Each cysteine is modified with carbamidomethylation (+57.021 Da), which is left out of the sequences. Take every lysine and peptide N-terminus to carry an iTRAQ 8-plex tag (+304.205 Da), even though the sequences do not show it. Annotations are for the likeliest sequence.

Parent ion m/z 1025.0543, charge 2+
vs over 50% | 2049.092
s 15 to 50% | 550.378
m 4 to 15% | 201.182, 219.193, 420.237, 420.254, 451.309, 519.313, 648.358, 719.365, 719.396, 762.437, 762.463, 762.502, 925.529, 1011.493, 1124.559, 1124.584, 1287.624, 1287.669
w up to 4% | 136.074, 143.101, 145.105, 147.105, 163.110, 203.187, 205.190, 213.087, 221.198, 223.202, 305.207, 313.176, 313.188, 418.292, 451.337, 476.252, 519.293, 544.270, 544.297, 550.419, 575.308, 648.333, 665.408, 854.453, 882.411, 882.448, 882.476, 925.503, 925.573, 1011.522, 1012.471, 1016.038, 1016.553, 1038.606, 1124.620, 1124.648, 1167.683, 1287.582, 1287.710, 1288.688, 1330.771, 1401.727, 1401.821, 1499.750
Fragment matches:
- 550.378: y2 +VK
- 665.408: y3 +D
- 762.463: y4 +P
- 925.529: y5 +Y
- 1038.606: y6 +L
- 420.237: b1 +D
- 519.313: b2 +V
- 648.358: b3 +E
- 719.396: b4 +A
- 882.448: b5 +Y
- 1011.493: b6 +E
- 1124.584: b7 +L
- 1287.624: b8 +Y
- 1499.750: b10 +PD
- 854.453: a5
- 1016.038: precursor-18^2
- 1016.553: precursor-17^2
- 2049.092: precursor
- 136.074: immonium Y
Suggested sequence: DVEAYELYPDVK [confident]
Chemical formula: C80[13C]14H145N19[15N]2O29
Calculated monoisotopic mass: 2048.0927 Da
Intensity explained: 61%
Precursor neutral mass: 2048.094 Da

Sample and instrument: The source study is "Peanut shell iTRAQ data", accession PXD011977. The sample was prepared from Arachis hypogaea. Recorded for this sample: run type: fraction series; material: shell; extract: high-pH reversed-phase peptide fraction; itraq channels: mixed treatment conditions. Proteins were subjected to digestion with trypsin. The instrument used was TripleTOF 5600.